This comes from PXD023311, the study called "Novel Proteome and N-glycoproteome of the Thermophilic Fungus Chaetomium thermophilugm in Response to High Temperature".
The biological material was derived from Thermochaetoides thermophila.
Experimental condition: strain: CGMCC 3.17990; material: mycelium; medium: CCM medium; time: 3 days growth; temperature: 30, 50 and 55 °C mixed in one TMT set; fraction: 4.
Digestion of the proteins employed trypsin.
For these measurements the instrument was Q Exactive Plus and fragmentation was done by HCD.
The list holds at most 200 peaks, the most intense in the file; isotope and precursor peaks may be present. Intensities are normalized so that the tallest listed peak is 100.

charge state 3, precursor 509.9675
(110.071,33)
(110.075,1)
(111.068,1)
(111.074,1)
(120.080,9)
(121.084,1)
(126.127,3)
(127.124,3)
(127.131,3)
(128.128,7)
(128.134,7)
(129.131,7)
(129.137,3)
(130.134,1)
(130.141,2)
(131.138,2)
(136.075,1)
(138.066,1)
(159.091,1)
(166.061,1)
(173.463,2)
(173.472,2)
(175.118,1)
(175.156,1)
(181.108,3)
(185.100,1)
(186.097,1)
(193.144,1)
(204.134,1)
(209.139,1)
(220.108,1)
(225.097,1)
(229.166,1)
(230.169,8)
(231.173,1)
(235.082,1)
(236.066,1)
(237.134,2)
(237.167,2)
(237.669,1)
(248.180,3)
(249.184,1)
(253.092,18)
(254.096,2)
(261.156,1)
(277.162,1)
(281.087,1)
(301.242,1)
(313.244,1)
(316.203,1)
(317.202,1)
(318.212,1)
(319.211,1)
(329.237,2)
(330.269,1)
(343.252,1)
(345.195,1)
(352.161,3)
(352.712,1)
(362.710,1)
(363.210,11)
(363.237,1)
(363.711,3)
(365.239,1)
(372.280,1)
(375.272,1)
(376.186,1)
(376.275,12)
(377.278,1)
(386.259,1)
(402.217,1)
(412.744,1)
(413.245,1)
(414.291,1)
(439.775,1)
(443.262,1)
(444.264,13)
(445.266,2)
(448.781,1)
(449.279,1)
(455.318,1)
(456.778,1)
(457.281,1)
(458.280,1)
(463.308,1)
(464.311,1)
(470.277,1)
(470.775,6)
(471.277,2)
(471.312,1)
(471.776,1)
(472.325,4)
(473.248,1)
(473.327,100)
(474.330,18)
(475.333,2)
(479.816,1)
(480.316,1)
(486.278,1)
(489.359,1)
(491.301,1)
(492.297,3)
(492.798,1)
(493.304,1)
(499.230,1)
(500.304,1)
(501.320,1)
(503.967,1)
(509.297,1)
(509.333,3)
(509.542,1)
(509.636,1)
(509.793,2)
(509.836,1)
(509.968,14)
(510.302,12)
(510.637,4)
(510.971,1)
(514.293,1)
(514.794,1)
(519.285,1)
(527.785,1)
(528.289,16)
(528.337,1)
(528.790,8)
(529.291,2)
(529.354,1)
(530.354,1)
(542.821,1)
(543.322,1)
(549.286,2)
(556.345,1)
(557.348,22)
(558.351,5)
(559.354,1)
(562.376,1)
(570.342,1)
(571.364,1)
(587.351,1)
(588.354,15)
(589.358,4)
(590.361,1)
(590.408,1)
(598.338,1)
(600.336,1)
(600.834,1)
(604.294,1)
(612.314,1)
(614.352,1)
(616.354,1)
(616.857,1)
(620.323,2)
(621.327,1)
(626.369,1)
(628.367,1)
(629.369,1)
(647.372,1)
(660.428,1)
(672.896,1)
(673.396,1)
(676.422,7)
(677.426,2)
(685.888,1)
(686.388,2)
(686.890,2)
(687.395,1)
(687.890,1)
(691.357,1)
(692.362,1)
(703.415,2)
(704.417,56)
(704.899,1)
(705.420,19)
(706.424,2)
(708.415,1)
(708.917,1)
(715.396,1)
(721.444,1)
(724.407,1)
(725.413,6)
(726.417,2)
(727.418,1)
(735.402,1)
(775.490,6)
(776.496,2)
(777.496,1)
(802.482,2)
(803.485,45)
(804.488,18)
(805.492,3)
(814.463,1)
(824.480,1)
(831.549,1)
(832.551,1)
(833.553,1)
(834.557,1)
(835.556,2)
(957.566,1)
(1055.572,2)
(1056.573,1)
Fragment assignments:
mz,ion
376.275,y1+ +K[+229.1629]
473.327,y2+ +P
237.167,y2++
588.354,y3+ +D
725.413,y4+ +H
363.210,y4++
824.480,y5+ +V
412.744,y5++
486.278,y6++ +F
542.821,y7++ +L
600.336,y8++ +D
329.237,b1+ +[+229.1629]-V
444.264,b2+ +D
557.348,b3+ +L
704.417,b4+ +F
803.485,b5+ +V
470.775,b6++ +H
1055.572,b7+ +D
528.289,b7++
455.318,y2-H2O+
570.342,y3-H2O+
519.285,b7-H2O++
301.242,a1+
529.354,a3+
676.422,a4+
775.490,a5+
503.967,prec-H2O+++
509.968,prec+++
209.139,int VH-CO
225.097,int HD-CO
237.134,int VH
253.092,int HD
352.161,int VHD
376.186,int DLF
499.230,int FVHD
110.071,imm(H)
120.080,imm(F)
230.169,whole tag
126.127,tag reporter
127.124,tag reporter
127.131,tag reporter
128.128,tag reporter
128.134,tag reporter
129.131,tag reporter
129.137,tag reporter
130.134,tag reporter
130.141,tag reporter
131.138,tag reporter
111.074,imm(H) iso1
121.084,imm(F) iso1
231.173,whole tag iso1
237.669,y2++ iso1
254.096,int HD iso1
363.711,y4++ iso1
377.278,y1+ iso1
413.245,y5++ iso1
445.266,b2+ iso1
471.277,b6++ iso1
471.776,b6++ iso2
474.330,y2+ iso1
475.333,y2+ iso2
510.302,prec+++ iso1
510.637,prec+++ iso2
510.971,prec+++ iso3
528.790,b7++ iso1
529.291,b7++ iso2
530.354,a3+ iso1
543.322,y7++ iso1
558.351,b3+ iso1
559.354,b3+ iso2
589.358,y3+ iso1
590.361,y3+ iso2
677.426,a4+ iso1
705.420,b4+ iso1
706.424,b4+ iso2
726.417,y4+ iso1
727.418,y4+ iso2
776.496,a5+ iso1
777.496,a5+ iso2
804.488,b5+ iso1
805.492,b5+ iso2
1056.573,b7+ iso1
Match: [+229.1629]-VDLFVHDPK[+229.1629] [secure]
Modified residues: a TMT 6/10/11-plex tag on the N-terminus and a TMT 6/10/11-plex tag on K9
Molecular formula: C66[13C]8H116N14[15N]2O18
Theoretical neutral mass: 1526.8863 Da
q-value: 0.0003
Organism: Chaetomium thermophilum
Neutral mass: 1526.881 Da